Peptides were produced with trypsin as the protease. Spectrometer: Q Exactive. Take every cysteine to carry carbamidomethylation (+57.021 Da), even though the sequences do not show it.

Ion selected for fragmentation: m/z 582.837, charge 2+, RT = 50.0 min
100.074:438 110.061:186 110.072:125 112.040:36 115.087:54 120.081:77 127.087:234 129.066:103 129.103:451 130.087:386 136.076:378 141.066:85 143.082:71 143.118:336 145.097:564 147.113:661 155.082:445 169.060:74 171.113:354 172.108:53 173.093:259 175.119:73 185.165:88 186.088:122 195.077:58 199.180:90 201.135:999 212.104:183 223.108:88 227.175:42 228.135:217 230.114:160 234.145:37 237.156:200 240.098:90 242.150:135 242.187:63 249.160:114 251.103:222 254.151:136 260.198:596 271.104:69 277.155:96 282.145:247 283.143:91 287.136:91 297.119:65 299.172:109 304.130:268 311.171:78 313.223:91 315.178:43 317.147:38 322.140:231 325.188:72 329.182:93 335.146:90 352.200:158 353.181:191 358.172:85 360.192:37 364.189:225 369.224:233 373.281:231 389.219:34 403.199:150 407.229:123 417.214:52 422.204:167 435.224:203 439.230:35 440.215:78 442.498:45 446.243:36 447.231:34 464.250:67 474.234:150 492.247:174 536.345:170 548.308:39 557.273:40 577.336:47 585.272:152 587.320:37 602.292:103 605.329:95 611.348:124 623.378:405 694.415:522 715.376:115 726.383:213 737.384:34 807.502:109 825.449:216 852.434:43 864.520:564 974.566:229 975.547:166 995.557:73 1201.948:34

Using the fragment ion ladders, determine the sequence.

The neutral mass is 1163.659 Da for the 2+ precursor at m/z 582.837.

Stepping through the y ions from the C-terminus, beginning from water plus a proton (19.018):
y1 147.113: +128.095 = K
y2 260.198: +113.085 = L/I
y3 373.281: +113.083 = L/I
y4 536.345: +163.064 = Y
y5 623.378: +87.033 = S
y6 694.415: +71.037 = A
y7 807.502: +113.087 = L/I
y8 864.520: +57.018 = G
Last y -> MH+ (whole peptide): 300.15 = a gap, left open

Stepping through the b ions from the N-terminus, beginning from a proton (1.007):
b2 173.093: +172.086 = a mass that would fit A + T
b4 358.172: +185.079 = a mass that would fit A + N, or G + Q

From b 173.093, y 864.520 and the neutral mass: 128.06 = Q

Putting the steps together: {172.086}QGLASYLLK. This is not a full sequence. L is written for L/I.

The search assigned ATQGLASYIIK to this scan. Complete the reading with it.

172.086 Da is AT, whose residues add up to 172.085.
The peptide's calculated mass is 1163.655 Da.

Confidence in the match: almost certain
Assigned peaks:
- 147.113: y1
- 260.198: y2
- 145.097: a2
- 864.520: y8
- 694.415: y6
- 129.103: y1-H2O
- 155.082: b2-H2O
- 623.378: y5
- 130.087: y1-NH3
- 136.076: immonium Y
- 304.130: internal ASY-H2O
- 173.093: b2
- 322.140: internal ASY
- 373.281: y3
- 974.566: y9-H2O
- 364.189: internal SYI
- 435.224: internal LASY
- 536.345: y4
- 975.547: y9-NH3
- 242.150: internal GLA
- 807.502: y7
- 299.172: internal QGL
- 329.182: internal GLAS
- 287.136: internal TQG
- 283.143: b3-H2O
- 358.172: b4
- 242.187: y2-H2O